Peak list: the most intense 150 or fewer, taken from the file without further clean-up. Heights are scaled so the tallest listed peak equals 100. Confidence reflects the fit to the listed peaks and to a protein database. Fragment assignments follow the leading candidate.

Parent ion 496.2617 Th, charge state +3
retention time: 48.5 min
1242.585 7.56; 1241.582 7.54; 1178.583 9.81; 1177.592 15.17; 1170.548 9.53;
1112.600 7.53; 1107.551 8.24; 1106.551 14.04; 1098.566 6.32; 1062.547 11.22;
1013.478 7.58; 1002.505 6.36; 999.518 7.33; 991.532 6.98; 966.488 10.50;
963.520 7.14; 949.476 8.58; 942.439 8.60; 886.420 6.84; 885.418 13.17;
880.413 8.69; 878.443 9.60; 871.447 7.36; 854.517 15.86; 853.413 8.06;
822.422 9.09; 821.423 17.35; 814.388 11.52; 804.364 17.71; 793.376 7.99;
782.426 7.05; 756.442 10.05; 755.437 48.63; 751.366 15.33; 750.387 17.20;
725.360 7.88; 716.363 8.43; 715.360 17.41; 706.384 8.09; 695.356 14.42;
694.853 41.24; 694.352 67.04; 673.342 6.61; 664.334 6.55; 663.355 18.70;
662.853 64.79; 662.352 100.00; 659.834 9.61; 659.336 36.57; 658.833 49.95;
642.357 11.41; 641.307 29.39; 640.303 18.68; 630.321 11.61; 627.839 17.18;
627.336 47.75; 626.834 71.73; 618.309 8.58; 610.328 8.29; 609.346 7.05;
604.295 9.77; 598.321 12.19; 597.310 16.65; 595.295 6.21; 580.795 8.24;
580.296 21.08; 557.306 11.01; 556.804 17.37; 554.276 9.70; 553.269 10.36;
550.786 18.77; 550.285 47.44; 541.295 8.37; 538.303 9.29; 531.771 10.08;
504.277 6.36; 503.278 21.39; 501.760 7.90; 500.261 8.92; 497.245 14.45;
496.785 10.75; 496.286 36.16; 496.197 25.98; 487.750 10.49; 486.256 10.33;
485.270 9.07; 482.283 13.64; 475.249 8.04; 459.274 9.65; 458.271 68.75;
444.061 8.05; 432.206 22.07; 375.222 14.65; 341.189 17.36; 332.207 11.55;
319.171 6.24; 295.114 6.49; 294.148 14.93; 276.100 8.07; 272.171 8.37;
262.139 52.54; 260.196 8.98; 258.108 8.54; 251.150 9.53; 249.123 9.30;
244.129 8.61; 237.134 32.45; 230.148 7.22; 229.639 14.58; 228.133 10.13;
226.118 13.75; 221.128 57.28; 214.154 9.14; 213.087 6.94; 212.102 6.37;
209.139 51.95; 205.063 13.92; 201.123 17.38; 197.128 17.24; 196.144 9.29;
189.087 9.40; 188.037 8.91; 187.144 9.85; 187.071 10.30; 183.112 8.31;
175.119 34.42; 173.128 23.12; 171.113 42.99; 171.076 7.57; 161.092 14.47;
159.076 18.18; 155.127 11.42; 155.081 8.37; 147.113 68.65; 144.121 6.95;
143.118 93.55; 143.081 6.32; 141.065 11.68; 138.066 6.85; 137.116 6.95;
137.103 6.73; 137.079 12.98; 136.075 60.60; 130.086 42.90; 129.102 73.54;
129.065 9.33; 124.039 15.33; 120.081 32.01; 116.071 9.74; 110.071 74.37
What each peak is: y(1) = 147.113 | y(2) = 262.139 | y(3) = 375.222 | y(4) = 503.278 | y(5) = 618.309 | y(6) = 715.360 | y(8) = 999.518 | y(8)^2 = 500.261 | y(9) = 1112.600 | y(9)^2 = 556.804 | y(10)^2 = 630.321 | y(11)^2 = 658.833 | y(12)^2 = 694.352 | b(2) = 171.113 | b(3) = 228.133 | y(1)-18 = 129.102 | y(1)-17 = 130.086 | y(2)-18 = 244.129 | y(4)-18 = 485.270 | y(4)-17 = 486.256 | y(10)-64^2 = 598.321 | y(11)-64^2 = 626.834 | y(12)-64^2 = 662.352 | b(9)-18 = 966.488 | a(2) = 143.118 | int. AGM[+15.9949] = 276.100 | int. QRPD = 497.245 | a(2) iso1 = 144.121 | y(4) iso1 = 504.277 | y(9)^2 iso1 = 557.306 | y(11)-64^2 iso1 = 627.336 | y(11)-64^2 iso2 = 627.839 | y(11)^2 iso1 = 659.336 | y(11)^2 iso2 = 659.834 | y(12)-64^2 iso1 = 662.853 | y(12)-64^2 iso2 = 663.355 | y(12)^2 iso1 = 694.853 | y(12)^2 iso2 = 695.356 | y(6) iso1 = 716.363
Leading candidate: VAGM[+15.9949]LQRPDQLDK (prob. 0.99)
Modifications: oxidation on M4; Error: +1.6 ppm; Intensity explained: 41%; Bonds covered: 11 of 12; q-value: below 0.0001; Order taken from the database: Q6-R7

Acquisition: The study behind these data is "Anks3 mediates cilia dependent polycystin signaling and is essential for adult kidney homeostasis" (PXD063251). The sample was sourced from Mus musculus. The sample: strain: Pkd1 flox/flox; Pax8rtTA; TetOCre; material: primary kidney cell culture; extract: anti-Anks3 immunoprecipitate, 75 kDa gel band. Digestion protease: trypsin. MS instrument: Q Exactive Plus.